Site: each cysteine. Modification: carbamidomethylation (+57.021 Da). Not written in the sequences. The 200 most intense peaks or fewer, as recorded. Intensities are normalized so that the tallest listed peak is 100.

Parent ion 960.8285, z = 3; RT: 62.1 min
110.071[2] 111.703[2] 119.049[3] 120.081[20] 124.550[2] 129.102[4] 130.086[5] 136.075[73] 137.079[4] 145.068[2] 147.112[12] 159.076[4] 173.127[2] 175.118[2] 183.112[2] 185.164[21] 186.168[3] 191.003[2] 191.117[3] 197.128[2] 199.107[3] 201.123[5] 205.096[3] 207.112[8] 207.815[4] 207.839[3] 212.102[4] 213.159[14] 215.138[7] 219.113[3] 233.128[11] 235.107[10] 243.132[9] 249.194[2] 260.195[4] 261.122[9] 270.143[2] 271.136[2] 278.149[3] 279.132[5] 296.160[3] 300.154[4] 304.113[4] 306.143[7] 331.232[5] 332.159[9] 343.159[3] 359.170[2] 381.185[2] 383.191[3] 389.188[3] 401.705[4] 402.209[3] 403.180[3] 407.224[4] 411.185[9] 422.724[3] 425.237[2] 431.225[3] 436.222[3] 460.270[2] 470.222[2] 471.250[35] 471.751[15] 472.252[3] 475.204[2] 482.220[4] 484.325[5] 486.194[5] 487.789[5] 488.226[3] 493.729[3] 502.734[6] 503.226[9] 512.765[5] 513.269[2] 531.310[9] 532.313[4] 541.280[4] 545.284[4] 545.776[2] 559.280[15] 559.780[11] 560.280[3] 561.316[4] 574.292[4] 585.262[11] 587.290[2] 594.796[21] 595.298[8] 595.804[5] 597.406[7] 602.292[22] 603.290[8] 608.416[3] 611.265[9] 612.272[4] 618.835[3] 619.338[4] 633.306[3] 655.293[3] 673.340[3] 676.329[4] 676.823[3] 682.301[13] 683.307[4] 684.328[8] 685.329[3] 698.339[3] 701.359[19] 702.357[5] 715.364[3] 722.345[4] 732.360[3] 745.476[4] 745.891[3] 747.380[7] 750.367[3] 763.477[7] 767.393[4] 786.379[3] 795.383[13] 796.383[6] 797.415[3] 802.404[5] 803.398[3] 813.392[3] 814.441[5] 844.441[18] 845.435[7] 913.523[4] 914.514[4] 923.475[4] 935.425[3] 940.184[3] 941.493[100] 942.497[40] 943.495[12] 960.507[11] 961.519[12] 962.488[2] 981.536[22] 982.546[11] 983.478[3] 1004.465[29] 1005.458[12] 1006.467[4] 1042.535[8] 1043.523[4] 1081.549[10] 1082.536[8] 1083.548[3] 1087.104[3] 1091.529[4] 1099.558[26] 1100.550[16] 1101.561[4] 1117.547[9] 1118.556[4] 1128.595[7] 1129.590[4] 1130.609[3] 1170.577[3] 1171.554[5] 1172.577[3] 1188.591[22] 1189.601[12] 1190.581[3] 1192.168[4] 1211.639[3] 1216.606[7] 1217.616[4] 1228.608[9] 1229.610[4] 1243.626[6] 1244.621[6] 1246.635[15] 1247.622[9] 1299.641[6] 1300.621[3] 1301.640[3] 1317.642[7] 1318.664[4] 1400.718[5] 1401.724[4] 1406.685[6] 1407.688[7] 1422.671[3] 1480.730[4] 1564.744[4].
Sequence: VIPYAGNVVTSDIAYAFGTPPTDAEAIK 0.99
PTMs: none
Order taken from the database: V1-I2, P3-N7, T10-D12, I13-A14, T22-D23
Peak annotations: 941.49: y9, 136.08: Imm-Y, 942.50: y9 isotope, 471.25: y9(2+), 1099.56: y11, 602.29: int. PYAGNV, 185.16: a2, 120.08: Imm-F, 844.44: y8, 1246.64: y12, 471.75: y9(2+) isotope, 213.16: b2, 943.50: y9 2nd isotope, 147.11: y1, 233.13: int. PY-CO, 1081.55: y11-H2O, 235.11: int. YA, 531.31: y5, 611.27: int. PPTDAE, 503.23: int. PYAGN, 261.12: int. PY, 1228.61: y12-H2O, 411.19: int. PPTD, 332.16: int. PYA, 207.11: int. YA-CO, 1042.54: y10, 1082.54: y11-NH3, 306.14: int. AYA, 1317.64: y13, 747.38: y7, 1216.61: b12, 1299.64: y13-H2O, 512.77: y10-H2O(2+), 331.23: y3, 130.09: y1-NH3, 1400.72: b14, 814.44: b8, 201.12: int. VT, 1229.61: y12-H2O isotope, 300.15: int. DIA, 1401.72: b14 isotope, 129.10: y1-H2O, 159.08: int. GT, 260.20: y2, 1480.73: y14, 304.11: int. TSD, 137.08: Imm-Y isotope, 767.39: y15-H2O(2+), 482.22: int. PPTDA, 923.48: y9-H2O, 532.31: y5 isotope, 541.28: y11-H2O(2+), 913.52: b9, 1217.62: b12 isotope, 612.27: int. PPTDAE isotope, 205.10: int. FG, 219.11: int. AF, 698.34: b7-NH3, 1083.55: y11-NH3 isotope, 403.18: int. VTSD, 422.72: y8(2+), 296.16: int. TPP, 278.15: int. TPP-H2O, 797.42: b8-NH3, 715.36: b7, 1300.62: y13-NH3, 199.11: int. TP, 732.36: y14-NH3(2+), 191.12: int. AF-CO, 472.25: y9(2+) 2nd isotope, 186.17: a2 isotope, 513.27: y10-H2O(2+) isotope, 183.11: int. VT-H2O, 460.27: y4, 173.13: int. VT-CO

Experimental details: The peptides come from proteins digested with trypsin. Instrument used: Q Exactive. Fragmentation used: HCD.